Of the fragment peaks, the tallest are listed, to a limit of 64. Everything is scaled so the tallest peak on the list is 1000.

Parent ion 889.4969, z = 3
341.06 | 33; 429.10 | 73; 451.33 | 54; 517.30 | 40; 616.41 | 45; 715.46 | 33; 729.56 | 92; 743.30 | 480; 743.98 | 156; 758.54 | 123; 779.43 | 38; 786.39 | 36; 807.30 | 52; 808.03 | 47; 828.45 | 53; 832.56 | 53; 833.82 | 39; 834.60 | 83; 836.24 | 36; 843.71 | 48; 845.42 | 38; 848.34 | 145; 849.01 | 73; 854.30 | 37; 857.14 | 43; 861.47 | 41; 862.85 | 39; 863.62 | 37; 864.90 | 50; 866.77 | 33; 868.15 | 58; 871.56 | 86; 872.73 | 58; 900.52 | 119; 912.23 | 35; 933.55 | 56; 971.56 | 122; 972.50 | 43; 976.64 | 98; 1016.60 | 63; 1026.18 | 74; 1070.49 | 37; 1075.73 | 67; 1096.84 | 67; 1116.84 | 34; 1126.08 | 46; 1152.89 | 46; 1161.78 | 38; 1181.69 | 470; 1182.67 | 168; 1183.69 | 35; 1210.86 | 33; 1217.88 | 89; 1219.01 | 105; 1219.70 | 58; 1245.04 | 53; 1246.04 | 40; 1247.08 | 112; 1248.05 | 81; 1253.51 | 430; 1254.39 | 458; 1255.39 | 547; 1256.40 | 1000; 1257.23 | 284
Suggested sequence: [TMTpro]-GLC[Carbamidomethyl]GSC[Carbamidomethyl]NK[TMTpro]PIAGQVVTALGR
Estimated confidence: 99%
Modified residues: a TMTpro tag on the N-terminus, carbamidomethylation on C3, carbamidomethylation on C6 and a TMTpro tag on K8 | Molecular formula: C101[13C]14H198N30[15N]4O33S2 | Monoisotopic mass: 2665.4653 Da | From protein: Transforming growth factor beta-1-induced transcript 1 protein (TGFB1I1, O43294) | Precursor neutral mass: 2665.469 Da
Annotation: 743.30 b8^2, 1181.69 y12, 1182.67 y12 13C, 848.34 b10^2, 971.56 y10, 900.52 y9, 1247.08 b19^2, 976.64 b13^2, 1026.18 b14^2, 1096.84 y18^2, 1075.73 b15^2, 1016.60 y17^2, 1126.08 b16^2, 616.41 y6, 972.50 y10 13C, 517.30 y5, 779.43 b5, 1161.78 b17^2, 715.46 y7

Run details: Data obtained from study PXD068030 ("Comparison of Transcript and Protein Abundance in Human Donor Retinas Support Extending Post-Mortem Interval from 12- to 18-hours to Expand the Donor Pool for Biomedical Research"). This one is from Homo sapiens. Sample conditions: material: retina (macular punch inferior to fovea); mixed in multiplex: post-mortem interval 12 h and 18 h, 7 donors; fraction: high pH fraction 32% acetonitrile. For digestion, trypsin was used. Recorded with CID fragmentation (instrument: Orbitrap Eclipse). Fragment masses are of low resolution, good to about 0.5 m/z.